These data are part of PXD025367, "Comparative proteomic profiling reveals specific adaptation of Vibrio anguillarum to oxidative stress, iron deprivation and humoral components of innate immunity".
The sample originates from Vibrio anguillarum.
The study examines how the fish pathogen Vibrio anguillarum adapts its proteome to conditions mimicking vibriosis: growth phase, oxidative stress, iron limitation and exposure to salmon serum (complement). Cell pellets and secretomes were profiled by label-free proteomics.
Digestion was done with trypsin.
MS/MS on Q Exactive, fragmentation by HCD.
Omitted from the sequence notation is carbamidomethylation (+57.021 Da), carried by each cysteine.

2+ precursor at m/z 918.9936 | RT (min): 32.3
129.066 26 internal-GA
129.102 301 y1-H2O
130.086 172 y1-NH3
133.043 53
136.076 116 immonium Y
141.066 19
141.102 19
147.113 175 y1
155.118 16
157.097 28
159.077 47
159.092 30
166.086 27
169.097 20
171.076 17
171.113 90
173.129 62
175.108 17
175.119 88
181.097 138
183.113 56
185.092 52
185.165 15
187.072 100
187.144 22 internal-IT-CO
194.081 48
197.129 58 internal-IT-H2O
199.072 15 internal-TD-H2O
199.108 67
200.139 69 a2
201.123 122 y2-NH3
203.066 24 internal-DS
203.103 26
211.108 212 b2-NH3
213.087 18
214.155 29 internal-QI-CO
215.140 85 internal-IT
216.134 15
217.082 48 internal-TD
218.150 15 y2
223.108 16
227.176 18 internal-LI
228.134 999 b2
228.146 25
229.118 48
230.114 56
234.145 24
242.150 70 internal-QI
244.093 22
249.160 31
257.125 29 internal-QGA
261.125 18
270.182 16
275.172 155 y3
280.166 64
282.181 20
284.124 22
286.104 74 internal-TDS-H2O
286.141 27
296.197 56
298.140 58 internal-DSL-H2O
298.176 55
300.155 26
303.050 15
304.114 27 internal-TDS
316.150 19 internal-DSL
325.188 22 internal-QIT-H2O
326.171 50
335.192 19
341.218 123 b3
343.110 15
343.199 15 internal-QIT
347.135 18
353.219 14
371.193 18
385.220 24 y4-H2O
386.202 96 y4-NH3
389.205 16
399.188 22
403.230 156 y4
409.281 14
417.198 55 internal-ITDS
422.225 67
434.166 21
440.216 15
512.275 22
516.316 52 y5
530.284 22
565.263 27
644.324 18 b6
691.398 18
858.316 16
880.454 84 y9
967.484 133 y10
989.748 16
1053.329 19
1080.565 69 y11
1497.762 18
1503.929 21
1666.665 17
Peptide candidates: {"VQITDSLISGGSYIQGAK": "99%"}
Calculated mass: 1835.9629 Da; Mass error: +5.3 ppm; Matched intensity: 64%; Cleavages seen: 11 of 17; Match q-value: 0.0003; Protein: Glucose-1-phosphate adenylyltransferase (glgC, A0AAW4B7B9); Taxon: Vibrio anguillarum; Measured neutral mass: 1835.973 Da; Residues the ladder does not order: V1-Q2, T4-S6, G10-Y13